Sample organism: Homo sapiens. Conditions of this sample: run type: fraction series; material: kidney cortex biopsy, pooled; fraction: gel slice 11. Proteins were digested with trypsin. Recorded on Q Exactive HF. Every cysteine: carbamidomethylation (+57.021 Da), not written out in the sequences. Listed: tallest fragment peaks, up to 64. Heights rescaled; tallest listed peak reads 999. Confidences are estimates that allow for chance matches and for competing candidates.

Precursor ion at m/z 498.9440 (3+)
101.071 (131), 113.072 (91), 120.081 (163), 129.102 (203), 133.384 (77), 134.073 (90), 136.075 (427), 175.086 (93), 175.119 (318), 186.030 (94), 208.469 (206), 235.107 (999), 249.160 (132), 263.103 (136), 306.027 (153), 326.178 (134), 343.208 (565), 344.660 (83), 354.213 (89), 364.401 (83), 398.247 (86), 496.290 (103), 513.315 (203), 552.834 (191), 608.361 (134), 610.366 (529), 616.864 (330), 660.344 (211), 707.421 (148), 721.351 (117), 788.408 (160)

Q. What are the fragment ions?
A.
ion	m/z
y1+	175.12
y3+	343.21
y5+	513.32
y6+	610.37
y7+	707.42
y7++	354.21
y9++	496.29
y10++	552.83
y11++	616.86
b2+	263.10
b5+	660.34
b6+	788.41
y3-NH3+	326.18
a2+	235.11
internal QLR	398.25
imm. Q	101.07
imm. F	120.08

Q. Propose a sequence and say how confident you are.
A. DFQLRQPPAVPAR 99%

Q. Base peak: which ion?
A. m/z 235.107 is identified as a2+, representing the first 2 residues (DF), charge 1+, minus CO.

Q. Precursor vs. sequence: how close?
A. Since the calculated m/z is 498.9440, the error works out to -0.1 ppm.

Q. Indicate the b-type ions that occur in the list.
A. b2, b5 and b6.

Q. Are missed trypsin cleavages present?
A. Yes; the enzyme missed 1, after R5.